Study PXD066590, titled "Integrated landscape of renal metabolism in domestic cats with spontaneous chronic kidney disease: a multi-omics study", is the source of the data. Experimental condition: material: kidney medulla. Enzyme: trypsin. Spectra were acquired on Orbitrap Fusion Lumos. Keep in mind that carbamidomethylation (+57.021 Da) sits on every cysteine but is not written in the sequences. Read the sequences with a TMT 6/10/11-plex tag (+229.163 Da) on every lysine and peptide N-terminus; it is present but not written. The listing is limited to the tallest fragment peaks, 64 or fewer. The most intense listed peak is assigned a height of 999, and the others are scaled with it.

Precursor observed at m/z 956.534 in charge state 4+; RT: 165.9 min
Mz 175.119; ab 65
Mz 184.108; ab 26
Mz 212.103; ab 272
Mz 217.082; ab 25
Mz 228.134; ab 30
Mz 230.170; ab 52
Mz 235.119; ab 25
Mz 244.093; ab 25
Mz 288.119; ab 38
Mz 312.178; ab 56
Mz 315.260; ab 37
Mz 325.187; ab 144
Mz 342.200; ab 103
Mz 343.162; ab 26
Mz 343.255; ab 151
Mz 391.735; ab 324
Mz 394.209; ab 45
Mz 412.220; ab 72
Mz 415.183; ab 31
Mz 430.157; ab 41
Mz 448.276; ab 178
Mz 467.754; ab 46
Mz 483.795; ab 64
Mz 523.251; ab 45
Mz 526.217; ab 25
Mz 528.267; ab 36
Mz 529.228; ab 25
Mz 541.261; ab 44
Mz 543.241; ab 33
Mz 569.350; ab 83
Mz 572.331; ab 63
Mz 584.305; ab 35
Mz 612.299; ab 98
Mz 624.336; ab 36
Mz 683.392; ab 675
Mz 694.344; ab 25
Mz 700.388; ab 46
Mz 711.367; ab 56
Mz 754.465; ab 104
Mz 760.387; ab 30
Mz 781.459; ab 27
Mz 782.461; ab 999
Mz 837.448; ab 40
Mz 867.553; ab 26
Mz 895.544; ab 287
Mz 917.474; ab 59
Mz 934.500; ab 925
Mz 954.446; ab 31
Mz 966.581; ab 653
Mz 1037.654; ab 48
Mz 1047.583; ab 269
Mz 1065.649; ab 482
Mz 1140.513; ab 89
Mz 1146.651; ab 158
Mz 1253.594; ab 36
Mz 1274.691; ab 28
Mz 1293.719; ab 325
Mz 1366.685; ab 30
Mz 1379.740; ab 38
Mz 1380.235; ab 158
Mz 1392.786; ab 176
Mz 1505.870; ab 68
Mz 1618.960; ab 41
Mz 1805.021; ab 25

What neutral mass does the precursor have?
3822.107 Da [(m/z − 1.00728) × 4].

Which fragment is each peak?
* 175.12 = y1
* 184.11 = int PN-CO
* 212.10 = int PN
* 217.08 = int SE
* 228.13 = int NL
* 230.17 = intact tag
* 235.12 = int PH
* 244.09 = int EN
* 288.12 = int SEA
* 312.18 = y2
* 315.26 = a1
* 325.19 = int PNL
* 342.20 = int DLL
* 343.16 = int ENV
* 343.26 = b1
* 412.22 = int PNLS
* 415.18 = int DADL
* 430.16 = int QDAD
* 467.75 = y7^2
* 541.26 = int PNLSE
* 569.35 = b3
* 572.33 = y4
* 612.30 = int PNLSEA
* 624.34 = int PENVIA
* 683.39 = b4
* 700.39 = y5
* 754.47 = a5
* 760.39 = int PHQFIH
* 782.46 = b5
* 837.45 = y6
* 867.55 = a6
* 895.54 = b6
* 917.47 = y7-NH3
* 934.50 = y7
* 966.58 = b7
* 1037.65 = a8
* 1047.58 = y8
* 1065.65 = b8
* 1146.65 = y9
* 1293.72 = y10
* 1379.74 = y24^2
* 1392.79 = y11
* 1505.87 = y12
* 1618.96 = y13
* 1805.02 = y15

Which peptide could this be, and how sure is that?
LPENVIAVPNLSEAVQDADLLVFVIPHQFIHR
Assignment confidence: high, 99%

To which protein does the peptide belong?
Glycerol-3-phosphate dehydrogenase [NAD(+)] (GPD1L, A0ABI7WYZ4), residues 71 to 102.

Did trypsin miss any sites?
It has none.

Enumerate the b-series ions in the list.
b1, b3, b4, b5, b6, b7 and b8.